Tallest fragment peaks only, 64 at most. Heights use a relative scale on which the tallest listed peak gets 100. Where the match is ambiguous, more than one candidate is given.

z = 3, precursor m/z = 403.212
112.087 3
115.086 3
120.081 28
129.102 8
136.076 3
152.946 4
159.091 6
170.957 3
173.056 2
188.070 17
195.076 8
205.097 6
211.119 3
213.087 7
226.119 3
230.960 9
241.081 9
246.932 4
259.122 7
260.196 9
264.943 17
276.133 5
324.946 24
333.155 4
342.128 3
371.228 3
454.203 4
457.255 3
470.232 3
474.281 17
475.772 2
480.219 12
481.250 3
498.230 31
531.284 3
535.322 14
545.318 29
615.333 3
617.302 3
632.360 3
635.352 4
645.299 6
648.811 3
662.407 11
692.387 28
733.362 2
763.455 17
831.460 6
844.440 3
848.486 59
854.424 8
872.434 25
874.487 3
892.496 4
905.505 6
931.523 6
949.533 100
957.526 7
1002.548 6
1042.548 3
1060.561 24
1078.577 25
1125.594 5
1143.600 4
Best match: EETRFARLW, very strong
PTMs: none | Chemical formula: C55H82N16O15 | Calculated monoisotopic mass: 1206.6146 Da | Share of listed intensity explained: 60% | Bonds covered: 7 of 8 | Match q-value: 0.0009 | Organism: Homo sapiens | Neutral mass: 1206.614 Da | Order not fixed by the main ion series: R7-L8
Peak identities:
- 949.533: y7
- 848.486: y6
- 498.230: b4-H2O
- 545.318: y4
- 692.387: y5
- 120.081: imm F
- 872.434: b7-H2O
- 1078.577: y8
- 1060.561: y8-H2O
- 474.281: y3
- 241.081: b2-H2O
- 159.091: imm W
- 205.097: y1
- 931.523: y7-H2O
- 831.460: y6-NH3
- 645.299: b5-H2O
- 531.284: y8-NH3++
- 457.255: y3-NH3
- 112.087: imm R-NH3
- 342.128: b3-H2O

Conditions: Species of origin: Homo sapiens. Sample details: strain: C8166; material: T cell line cells; treatment: uninfected; extract: HLA class I-bound peptides (W6/32 immunoprecipitation). A protease was not used on the sample before the peptides were measured. Instrument of acquisition: Orbitrap Fusion Lumos.